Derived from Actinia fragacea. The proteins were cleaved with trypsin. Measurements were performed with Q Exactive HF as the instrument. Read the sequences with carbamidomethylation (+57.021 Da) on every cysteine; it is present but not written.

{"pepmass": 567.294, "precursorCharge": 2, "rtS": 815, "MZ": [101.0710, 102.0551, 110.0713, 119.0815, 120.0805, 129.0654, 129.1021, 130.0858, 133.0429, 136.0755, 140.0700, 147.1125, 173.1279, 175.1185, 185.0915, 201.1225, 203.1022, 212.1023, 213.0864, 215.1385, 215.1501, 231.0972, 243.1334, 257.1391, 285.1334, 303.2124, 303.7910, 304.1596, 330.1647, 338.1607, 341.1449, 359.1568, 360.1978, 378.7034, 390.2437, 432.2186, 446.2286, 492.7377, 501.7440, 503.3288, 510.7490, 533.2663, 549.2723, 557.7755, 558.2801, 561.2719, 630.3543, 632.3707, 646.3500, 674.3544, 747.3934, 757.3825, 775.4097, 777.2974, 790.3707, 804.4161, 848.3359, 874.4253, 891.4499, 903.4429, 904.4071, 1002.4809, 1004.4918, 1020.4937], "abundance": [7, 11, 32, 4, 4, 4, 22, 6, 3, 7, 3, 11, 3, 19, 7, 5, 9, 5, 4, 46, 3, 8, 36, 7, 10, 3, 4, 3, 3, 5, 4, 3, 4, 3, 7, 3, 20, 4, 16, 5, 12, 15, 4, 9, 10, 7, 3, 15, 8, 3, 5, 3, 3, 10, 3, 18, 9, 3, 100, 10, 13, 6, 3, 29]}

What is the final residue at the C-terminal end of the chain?
R = arginine.

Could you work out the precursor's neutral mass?
1132.573 Da, found by subtracting 1.00728 from the m/z and multiplying the difference by 2.

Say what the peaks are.
y1+ +R at 175.1185 | y2+ +K at 303.2124 | y3+ +S at 390.2437 | y4+ +L at 503.3288 | y5+ +E at 632.3707 | y6+ +D at 747.3934 | y7+ +G at 804.4161 | y8+ +S at 891.4499 | y8++ at 446.2286 | y9+ +E at 1020.4937 | y9++ at 510.7490 | b2+ +IE at 243.1334 | b3+ +S at 330.1647 | y8-NH3+ at 874.4253 | y9-H2O+ at 1002.4809 | y9-H2O++ at 501.7440 | a2+ at 215.1385 | internal-LS-CO at 173.1279 | internal-LS at 201.1225 | immonium E at 102.0551

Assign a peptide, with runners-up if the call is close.
1. IESGDELSKR, 99%

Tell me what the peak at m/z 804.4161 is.
m/z 804.4161 = y7+; the last 7 residues (GDELSKR), charge 1+.